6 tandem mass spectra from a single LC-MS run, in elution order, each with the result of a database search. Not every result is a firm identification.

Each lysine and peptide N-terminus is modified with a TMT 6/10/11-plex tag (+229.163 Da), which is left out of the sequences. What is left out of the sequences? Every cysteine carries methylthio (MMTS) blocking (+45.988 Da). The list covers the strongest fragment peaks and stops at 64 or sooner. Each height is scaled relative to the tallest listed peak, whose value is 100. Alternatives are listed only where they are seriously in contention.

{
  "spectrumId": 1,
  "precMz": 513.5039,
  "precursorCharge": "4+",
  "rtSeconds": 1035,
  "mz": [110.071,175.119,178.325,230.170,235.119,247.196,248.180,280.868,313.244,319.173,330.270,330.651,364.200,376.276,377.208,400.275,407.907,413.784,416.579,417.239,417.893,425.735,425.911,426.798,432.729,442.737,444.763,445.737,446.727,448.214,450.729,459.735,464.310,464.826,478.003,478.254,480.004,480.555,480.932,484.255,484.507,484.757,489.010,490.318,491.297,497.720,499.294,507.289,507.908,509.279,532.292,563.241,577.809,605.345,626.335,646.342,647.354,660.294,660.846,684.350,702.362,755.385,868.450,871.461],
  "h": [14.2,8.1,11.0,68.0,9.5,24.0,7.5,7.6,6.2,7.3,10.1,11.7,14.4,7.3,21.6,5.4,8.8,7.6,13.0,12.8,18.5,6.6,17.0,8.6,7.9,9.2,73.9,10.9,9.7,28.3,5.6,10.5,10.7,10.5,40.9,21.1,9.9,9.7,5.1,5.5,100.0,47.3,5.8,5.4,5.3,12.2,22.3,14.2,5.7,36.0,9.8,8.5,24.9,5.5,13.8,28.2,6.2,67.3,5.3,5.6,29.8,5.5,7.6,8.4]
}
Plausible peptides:
#1 NTSTS[+79.9663]PHKPDEGSR (0.95)
Protein's organism: Mus musculus
Precursor neutral mass: 2049.986 Da
Order taken from the database: N1-S3, T4-S5, G12-S13
Annotated peaks:
whole tag	230.170
y6	660.294
y7++	509.279
b5-H3PO4	702.362
y4	448.214
y8++	577.809
y9+++	417.893
imm H	110.071
y9++	626.335
y6++	330.651
b3	532.292
y5	563.241
y1	175.119
y3	319.173
p-H3PO4++++	489.010
y10-H3PO4++	660.846

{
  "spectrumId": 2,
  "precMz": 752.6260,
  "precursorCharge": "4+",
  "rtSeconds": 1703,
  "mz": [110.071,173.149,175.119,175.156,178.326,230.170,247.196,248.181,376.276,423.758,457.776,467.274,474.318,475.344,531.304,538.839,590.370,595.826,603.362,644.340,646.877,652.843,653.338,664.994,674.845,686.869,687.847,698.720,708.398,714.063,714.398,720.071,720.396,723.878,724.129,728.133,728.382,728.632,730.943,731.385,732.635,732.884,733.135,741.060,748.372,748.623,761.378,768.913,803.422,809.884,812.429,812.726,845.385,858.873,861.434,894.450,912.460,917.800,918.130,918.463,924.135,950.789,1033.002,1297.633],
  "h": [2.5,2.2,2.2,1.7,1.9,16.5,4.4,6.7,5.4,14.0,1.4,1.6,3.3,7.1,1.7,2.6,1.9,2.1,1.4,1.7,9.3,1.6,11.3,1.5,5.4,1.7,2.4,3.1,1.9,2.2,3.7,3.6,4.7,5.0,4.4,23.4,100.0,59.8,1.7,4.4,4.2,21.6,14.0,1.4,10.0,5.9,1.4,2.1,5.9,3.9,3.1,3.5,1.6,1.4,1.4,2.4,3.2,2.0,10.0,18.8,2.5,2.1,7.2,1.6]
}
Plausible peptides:
#1 SGKNSQEDS[+79.9663]EDSEEKDVK (0.45)
#2 SGKNS[+79.9663]QEDSEDSEEKDVK (0.45)
#3 S[+79.9663]GKNSQEDSEDSEEKDVK (0.05)
Positional isomers that this scan does not fully resolve.
Protein's organism: Mus musculus
Precursor neutral mass: 3006.475 Da
Annotated peaks for the leading candidate:
p-H3PO4++++	728.133
whole tag	230.170
p-NH3++++	748.372
y7++	646.877
y14-H3PO4++	1033.002
y2	475.344
p-NH3++++ isotope	748.623
y10-H3PO4++	803.422
y1	376.276
y4++	474.318
y5++	538.839
y9++	768.913
y3	590.370
b8++	652.843
b5-H2O++	457.776
y6++	603.362

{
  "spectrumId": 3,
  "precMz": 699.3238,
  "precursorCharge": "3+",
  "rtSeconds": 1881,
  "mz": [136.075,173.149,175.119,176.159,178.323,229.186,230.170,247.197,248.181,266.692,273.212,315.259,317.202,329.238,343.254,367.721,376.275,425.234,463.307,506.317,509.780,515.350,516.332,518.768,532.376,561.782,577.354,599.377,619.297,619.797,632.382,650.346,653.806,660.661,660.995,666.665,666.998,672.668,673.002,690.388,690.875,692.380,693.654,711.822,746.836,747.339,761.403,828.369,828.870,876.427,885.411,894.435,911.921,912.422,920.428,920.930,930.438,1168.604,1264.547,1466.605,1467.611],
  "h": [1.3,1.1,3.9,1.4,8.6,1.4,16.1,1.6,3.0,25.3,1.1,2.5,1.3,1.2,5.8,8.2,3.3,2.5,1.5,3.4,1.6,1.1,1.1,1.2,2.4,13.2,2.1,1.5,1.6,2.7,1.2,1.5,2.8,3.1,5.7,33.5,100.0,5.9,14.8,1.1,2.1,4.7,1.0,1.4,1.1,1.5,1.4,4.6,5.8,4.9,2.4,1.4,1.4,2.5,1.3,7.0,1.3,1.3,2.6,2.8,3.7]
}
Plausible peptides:
#1 LYADS[+79.9663]DSGEDSDKR (0.98)
Protein's organism: Mus musculus
Precursor neutral mass: 2094.950 Da
Order taken from the database: S7-E9, S11-D12
Annotated peaks:
p-H3PO4+++	666.665
y2++	266.692
whole tag	230.170
y8++	561.782
y4++	367.721
b1	343.254
y13-H3PO4++ isotope	828.870
b6-H3PO4	876.427
b4	692.380
y13-H3PO4++	828.369
y1	175.119
b12-H3PO4 isotope	1467.611
b2	506.317
b12-H3PO4	1466.605
y10-H3PO4++	653.806
b10-H3PO4	1264.547
y5++	425.234
a1	315.259
y2	532.376
b3	577.354
y9++	619.297
y12-H3PO4++ isotope	747.339
b5-H3PO4	761.403
imm Y	136.075
y12-H3PO4++	746.836
y2-NH3	515.350
p-NH3+++	693.654

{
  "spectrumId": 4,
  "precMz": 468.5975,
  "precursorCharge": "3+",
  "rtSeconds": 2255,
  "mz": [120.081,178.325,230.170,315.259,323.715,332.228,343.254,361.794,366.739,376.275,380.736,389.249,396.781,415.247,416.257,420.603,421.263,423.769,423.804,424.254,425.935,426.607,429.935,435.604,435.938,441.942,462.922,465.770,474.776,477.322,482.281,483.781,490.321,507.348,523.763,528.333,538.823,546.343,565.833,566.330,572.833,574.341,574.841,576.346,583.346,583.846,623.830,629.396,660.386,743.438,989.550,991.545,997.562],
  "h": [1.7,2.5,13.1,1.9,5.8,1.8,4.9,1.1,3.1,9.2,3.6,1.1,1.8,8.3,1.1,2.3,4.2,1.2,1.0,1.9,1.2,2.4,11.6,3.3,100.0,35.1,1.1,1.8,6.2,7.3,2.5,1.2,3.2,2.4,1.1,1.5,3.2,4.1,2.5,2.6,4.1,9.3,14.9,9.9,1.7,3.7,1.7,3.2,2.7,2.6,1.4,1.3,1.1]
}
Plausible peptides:
#1 IFRNS[+79.9663]TK (0.98)
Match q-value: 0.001
Protein's organism: Mus musculus
Precursor neutral mass: 1402.771 Da
Order taken from the database: none
Annotated peaks:
p-H3PO4+++	435.938
whole tag	230.170
y1	376.275
b5-H3PO4++	415.247
y2	477.322
b3++	323.715
b1	343.254
y3-H3PO4	546.343
b4++	380.736
b3-NH3	629.396
b2	490.321
y4-H3PO4	660.386
b4-NH3	743.438
y6-H3PO4++	482.281
a1	315.259
b6-H3PO4++	465.770
imm F	120.081
p-NH3+++	462.922

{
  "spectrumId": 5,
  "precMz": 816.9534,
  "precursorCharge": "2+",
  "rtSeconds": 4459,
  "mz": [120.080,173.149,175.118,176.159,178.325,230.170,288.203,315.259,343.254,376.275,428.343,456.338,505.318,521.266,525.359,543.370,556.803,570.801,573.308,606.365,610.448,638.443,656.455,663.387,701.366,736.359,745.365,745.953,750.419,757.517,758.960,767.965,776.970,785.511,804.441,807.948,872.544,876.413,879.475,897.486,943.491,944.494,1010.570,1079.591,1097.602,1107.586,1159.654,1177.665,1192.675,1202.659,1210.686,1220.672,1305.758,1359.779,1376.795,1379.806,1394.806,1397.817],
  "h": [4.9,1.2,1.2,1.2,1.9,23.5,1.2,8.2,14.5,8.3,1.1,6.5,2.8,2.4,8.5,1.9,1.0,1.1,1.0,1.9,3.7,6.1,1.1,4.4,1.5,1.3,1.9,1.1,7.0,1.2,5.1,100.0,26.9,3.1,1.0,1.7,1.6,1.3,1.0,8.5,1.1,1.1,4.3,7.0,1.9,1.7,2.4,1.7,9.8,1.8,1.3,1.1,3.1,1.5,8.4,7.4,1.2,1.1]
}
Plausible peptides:
#1 IIS[+79.9663]IFSGTEK (0.99)
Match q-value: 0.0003
Protein's organism: Mus musculus
Precursor neutral mass: 1631.892 Da
Order taken from the database: none
Annotated peaks:
p-H3PO4++	767.965
whole tag	230.170
b1	343.254
y9-H3PO4	1192.675
y6	897.486
b3-H3PO4	525.359
y1	376.275
a1	315.259
y8-H3PO4	1079.591
y5	750.419
b2	456.338
b4-H3PO4	638.443
imm F	120.080
y4	663.387
y7	1010.570
b5-H3PO4	785.511
y2	505.318
b9-H3PO4	1159.654
y3	606.365
p-H2O++	807.948
b6-H3PO4	872.544
a2	428.343
y6-H2O	879.475

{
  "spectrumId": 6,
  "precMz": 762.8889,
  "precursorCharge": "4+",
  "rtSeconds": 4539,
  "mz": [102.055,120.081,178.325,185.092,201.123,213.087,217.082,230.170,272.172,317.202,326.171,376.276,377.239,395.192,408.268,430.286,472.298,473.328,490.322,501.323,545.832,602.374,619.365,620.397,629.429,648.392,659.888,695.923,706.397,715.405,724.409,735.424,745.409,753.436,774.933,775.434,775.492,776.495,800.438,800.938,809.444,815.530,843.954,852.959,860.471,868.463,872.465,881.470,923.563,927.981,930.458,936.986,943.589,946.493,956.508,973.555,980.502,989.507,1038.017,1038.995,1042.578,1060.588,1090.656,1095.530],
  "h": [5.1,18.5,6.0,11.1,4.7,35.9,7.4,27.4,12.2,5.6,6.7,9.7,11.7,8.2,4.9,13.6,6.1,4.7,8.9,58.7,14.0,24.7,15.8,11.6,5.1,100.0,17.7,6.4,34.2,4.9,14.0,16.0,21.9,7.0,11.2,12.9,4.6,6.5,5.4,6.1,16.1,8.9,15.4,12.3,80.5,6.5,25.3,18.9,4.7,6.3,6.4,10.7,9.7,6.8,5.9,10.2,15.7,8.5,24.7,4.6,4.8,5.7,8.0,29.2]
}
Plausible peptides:
#1 SLAFPDLSEGSS[+79.9663]TEDLFQSVKPR (0.80)
#2 SLAFPDLSEGSST[+79.9663]EDLFQSVKPR (0.10)
#3 SLAFPDLSEGS[+79.9663]STEDLFQSVKPR (0.10)
Positional isomers that this scan does not fully resolve.
Protein's organism: Mus musculus
Precursor neutral mass: 3047.526 Da
Annotated peaks for the leading candidate:
b4	648.392
b6	860.471
b3	501.323
int. PD	213.087
whole tag	230.170
y8++	602.374
y14-H3PO4++	881.470
imm F	120.081
y9++	659.888
y12-H3PO4++	809.444
y7++	545.832
y10++	724.409
b2	430.286
y11++ isotope	775.434
y13-H3PO4++	852.959
y2	272.172
a4	620.397
y11++	774.933
int. PD-CO	185.092
b7	973.555
y6	943.589
y5	815.530
y16-H3PO4++	989.507
y7	1090.656
int. SE	217.082
int. PDL	326.171
y14++	930.458
y6++	472.298
b8	1060.588
b1	317.202
y3	629.429
imm E	102.055
y5++	408.268
y10-H2O++	715.405
b8-H2O	1042.578
int. LS	201.123
a3	473.328

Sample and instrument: Source species: Mus musculus. The sample: strain: C57BL/6J; material: quadriceps muscle; extract: TiO2 phosphopeptide enrichment (acetyl-lysine flow-through); sex: female; mixed groups: young, aged, aged + Corylin, pooled reference. Digestion enzyme: trypsin. Spectrometer: Orbitrap Fusion Lumos.